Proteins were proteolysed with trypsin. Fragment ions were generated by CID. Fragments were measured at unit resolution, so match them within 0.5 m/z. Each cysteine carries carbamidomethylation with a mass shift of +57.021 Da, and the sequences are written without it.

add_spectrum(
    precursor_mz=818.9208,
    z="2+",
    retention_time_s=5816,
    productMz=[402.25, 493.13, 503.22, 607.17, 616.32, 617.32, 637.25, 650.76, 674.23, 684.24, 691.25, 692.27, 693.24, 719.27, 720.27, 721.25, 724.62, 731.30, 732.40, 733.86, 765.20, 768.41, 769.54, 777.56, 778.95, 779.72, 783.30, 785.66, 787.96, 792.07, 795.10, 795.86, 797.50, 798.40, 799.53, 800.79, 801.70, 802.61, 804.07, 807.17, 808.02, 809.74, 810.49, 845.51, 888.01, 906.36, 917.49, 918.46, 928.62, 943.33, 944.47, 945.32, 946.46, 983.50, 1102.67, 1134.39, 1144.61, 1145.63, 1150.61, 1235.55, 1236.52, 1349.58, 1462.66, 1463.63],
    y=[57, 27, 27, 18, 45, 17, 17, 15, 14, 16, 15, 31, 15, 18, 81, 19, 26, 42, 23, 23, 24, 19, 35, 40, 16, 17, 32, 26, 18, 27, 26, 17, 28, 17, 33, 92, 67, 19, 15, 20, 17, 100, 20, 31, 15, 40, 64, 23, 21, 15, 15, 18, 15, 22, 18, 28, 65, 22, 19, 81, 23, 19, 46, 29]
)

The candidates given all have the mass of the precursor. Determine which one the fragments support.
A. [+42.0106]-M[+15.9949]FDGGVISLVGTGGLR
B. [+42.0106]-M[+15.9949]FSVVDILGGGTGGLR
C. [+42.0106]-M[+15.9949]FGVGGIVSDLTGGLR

C: [+42.0106]-M[+15.9949]FGVGGIVSDLTGGLR. Number of matched b and y ions: 8 for A, 11 for B and 16 for C.

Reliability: high
Peak assignments: y4 402.25, b4 493.13, y5 503.22, b6 607.17, y6 616.32, y6 13C 617.32, y14 2+ 650.76, a7 692.27, b7 720.27, b7 13C 721.25, y15 2+ 724.62, y7 731.30, y7 13C 732.40, parent-H2O 2+ 809.74, b9 906.36, y9 917.49, y9 13C 918.46, b11 1134.39, y12 1144.61, y12 13C 1145.63, b12 1235.55, b12 13C 1236.52, b14 1349.58, b15 1462.66, b15 13C 1463.63